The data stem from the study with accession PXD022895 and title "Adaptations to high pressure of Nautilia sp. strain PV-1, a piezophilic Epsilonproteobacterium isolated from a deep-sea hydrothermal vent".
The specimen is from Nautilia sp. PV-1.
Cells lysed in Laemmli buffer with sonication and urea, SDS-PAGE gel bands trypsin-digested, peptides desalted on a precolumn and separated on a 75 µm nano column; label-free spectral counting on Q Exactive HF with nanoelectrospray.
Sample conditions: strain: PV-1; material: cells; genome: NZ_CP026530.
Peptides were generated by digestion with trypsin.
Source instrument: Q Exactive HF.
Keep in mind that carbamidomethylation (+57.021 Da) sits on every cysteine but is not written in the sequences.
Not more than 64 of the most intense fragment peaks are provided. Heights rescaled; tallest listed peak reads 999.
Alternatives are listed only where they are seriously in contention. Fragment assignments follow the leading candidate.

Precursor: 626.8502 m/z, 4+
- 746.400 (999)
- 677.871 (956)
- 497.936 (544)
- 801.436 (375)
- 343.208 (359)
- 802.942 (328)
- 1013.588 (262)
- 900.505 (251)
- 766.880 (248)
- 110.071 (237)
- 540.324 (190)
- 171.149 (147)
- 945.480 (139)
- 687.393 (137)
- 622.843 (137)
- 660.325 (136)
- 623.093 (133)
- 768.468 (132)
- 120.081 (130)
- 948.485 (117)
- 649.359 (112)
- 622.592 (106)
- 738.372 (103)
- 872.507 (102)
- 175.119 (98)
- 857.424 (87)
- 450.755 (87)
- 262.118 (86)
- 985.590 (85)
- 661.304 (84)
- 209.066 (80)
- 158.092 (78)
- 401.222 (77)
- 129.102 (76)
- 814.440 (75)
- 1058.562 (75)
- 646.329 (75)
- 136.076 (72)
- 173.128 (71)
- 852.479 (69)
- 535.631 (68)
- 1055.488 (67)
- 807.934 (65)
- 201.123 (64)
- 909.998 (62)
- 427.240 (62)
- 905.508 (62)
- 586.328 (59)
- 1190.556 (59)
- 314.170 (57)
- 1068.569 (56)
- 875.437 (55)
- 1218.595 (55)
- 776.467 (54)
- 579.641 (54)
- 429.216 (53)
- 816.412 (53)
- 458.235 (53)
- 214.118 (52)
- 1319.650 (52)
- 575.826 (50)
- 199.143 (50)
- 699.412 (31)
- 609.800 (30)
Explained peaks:
746.40	y14 2+
677.87	y13 2+
497.94	y14 3+
801.44	b7
802.94	y15 2+
1013.59	b9
900.51	b8
110.07	imm(H)
540.32	b5
687.39	b6
622.84	precursor-NH3 4+ isotope
623.09	precursor-NH3 4+ 2nd isotope
768.47	y8
120.08	imm(F)
649.36	y12 2+
622.59	precursor-NH3 4+
872.51	a8
175.12	y1
450.76	b8 2+
262.12	int. FN
985.59	a9
158.09	y1-NH3
401.22	b7 2+
852.48	y16 2+
535.63	y15 3+
427.24	b4
579.64	b15 3+
214.12	int. NV
575.83	b10 2+
Peptide matches:
  RAQAIFNVLHGCVNRPGGVLLGR	highly likely
Mods: only the fixed ones; Formula: C109H182N38O28S; Calculated monoisotopic mass: 2503.3706 Da; Mass error: +0.4 ppm; Explained intensity: 67%; Bonds covered: 10 of 22; Protein match: Polysulfide reductase chain A (NAMH_1518, B9L6C0); Location: 370-392; Observed mass: 2503.372 Da; Order taken from the database: R1-A4, C12-R15, P16-G22